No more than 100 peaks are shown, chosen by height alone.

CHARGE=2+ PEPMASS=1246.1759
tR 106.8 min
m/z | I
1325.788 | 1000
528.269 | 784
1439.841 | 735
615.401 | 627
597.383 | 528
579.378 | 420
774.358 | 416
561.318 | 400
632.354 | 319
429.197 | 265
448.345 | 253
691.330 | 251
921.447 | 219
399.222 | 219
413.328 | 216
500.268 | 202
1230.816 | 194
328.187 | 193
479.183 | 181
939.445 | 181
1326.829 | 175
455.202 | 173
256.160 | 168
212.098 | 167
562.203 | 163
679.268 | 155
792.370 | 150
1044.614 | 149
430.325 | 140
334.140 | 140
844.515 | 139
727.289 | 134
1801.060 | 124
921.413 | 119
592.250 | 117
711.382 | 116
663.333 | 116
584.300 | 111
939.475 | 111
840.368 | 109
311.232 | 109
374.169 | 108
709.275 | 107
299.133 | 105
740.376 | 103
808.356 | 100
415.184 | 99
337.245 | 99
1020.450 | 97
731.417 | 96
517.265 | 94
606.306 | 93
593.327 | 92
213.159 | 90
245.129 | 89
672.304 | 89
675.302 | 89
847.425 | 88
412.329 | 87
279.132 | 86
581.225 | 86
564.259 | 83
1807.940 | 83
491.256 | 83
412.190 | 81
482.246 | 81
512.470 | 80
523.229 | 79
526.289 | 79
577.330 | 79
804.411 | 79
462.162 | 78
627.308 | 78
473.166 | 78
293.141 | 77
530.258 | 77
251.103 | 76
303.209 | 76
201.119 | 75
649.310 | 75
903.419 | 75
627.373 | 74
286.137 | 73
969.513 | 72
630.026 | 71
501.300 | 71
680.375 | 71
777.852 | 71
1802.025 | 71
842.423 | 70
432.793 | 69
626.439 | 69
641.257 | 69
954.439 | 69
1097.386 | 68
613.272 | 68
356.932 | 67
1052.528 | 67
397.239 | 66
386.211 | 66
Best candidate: LVDAEYTFINPALSLLVAALAMR
Confidence: 99%
Runners-up: none found
Mods: none; Calculated mass: 2490.3556 Da; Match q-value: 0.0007; Protein: Hydroxyproline dehydrogenase (Prodh2, Q2V057)
Peak identities: 1325.79 [y13] | 528.27 [b5] | 1439.84 [y14] | 774.36 [b7-H2O] | 561.32 [y5] | 632.35 [y6] | 691.33 [b6] | 921.45 [b8-H2O] | 399.22 [b4] | 500.27 [a5] | 328.19 [b3] | 939.45 [b8] | 792.37 [b7] | 1044.61 [y10] | 844.52 [y8] | 1801.06 [y17] | 663.33 [a6] | 415.18 [VDAE internal] | 731.42 [y7] | 213.16 [b2] | 286.14 [VDA internal] | 1052.53 [b9]

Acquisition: Taxon: Rattus norvegicus. Recorded for this sample: strain: Sprague-Dawley; material: liver tissue. Digestion: trypsin. MS/MS acquired on impact II.